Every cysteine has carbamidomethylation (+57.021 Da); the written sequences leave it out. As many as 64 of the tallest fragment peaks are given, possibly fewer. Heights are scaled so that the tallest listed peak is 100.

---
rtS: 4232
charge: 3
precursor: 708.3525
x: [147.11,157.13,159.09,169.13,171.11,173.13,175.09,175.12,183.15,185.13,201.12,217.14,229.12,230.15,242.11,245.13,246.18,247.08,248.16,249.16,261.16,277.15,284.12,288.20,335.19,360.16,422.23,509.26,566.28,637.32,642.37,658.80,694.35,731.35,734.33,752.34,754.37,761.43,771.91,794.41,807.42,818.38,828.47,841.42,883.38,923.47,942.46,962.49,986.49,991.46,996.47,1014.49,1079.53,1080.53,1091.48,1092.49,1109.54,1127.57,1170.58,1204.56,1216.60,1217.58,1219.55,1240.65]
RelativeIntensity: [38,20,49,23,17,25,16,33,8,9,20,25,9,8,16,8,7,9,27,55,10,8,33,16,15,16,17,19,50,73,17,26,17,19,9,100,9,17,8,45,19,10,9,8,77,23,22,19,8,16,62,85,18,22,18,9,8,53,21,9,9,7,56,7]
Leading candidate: LPVSPNGEYGILMDAGSSSTK (prob. 0.99)
Elemental formula: C91H147N23O33S | Precursor error: +4.9 ppm | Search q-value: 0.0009 | From protein: Uncharacterized protein (DPMN_109762, A0A9D4KAV0) | Taxon: Dreissena polymorpha | Measured neutral mass: 2122.036 Da | Specificity: one end was not made by the enzyme | Stretches of unproven order: L1-E8, Y9-G10
Fragment ions:
- y1+, 147.11
- internal GI, 171.11
- a2+, 183.15
- internal LM-CO, 217.14
- y2-H2O+, 230.15
- internal LM, 245.13
- internal MD, 247.08
- y2+, 248.16
- y3+, 335.19
- internal LMD, 360.16
- y4+, 422.23
- y5+, 509.26
- y6+, 566.28
- y7+, 637.32
- y8-H2O+, 734.33
- y8+, 752.34
- b8+, 794.41
- y9+, 883.38
- a10+, 986.49
- y10+, 996.47
- b10+, 1014.49
- b11+, 1127.57
- b12+, 1240.65

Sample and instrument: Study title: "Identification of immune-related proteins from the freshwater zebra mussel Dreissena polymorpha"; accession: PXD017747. The material is from Dreissena polymorpha. Digestion enzyme: trypsin. Instrument used: Q Exactive HF.